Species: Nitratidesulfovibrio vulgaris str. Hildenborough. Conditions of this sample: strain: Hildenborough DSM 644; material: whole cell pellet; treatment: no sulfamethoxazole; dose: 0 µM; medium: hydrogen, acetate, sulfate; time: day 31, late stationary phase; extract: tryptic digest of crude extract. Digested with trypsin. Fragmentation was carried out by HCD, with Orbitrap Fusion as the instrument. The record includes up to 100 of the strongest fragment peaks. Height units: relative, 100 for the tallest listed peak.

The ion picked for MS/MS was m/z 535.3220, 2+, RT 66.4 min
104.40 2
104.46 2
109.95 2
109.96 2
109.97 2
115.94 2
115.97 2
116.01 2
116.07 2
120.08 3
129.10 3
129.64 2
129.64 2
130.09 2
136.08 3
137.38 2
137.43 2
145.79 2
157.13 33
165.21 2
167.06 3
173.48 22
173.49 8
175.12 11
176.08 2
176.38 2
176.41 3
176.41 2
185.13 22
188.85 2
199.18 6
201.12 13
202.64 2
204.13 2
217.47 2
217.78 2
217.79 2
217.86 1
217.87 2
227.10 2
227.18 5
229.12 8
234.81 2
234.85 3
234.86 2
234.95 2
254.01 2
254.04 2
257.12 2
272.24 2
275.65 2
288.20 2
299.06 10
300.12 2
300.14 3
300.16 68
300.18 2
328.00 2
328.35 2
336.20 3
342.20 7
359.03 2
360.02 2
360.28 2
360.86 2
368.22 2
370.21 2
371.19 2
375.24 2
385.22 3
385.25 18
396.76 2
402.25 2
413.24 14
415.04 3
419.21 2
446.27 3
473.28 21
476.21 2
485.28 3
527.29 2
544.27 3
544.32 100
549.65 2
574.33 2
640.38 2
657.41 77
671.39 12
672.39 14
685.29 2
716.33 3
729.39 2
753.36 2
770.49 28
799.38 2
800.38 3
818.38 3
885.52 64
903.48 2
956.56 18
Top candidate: LADLIAANLR (almost certain)
Elemental formula: C47H84N14O14; Theoretical neutral mass: 1068.6291 Da; Error: +0.3 ppm; Share of listed intensity explained: 72%; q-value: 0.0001; Protein: Lon protease (lon, A0A0H3A8D8); Measured neutral mass: 1068.629 Da; Residues the ladder does not order: none
Fragment assignments: a2 = 157.13, y1 = 175.12, b2 = 185.13, LI-CO internal = 199.18, DL-CO internal = 201.12, LI internal = 227.18, DL internal = 229.12, AAN internal = 257.12, y2 = 288.20, b3 = 300.16, DLI internal = 342.20, IAAN internal = 370.21, y3-NH3 = 385.22, a4 = 385.25, y3 = 402.25, b4 = 413.24, y4 = 473.28, y5-NH3 = 527.29, y5 = 544.32, y6-NH3 = 640.38, y6 = 657.41, y7 = 770.49, y8 = 885.52, y9 = 956.56
Probably co-isolated: FRDPEATIPQAVTR (3+, m/z 534.29): y3 = 375.24, b3 = 419.21, y4 = 446.27, y5 = 574.33, y6 = 671.39, b6 = 716.33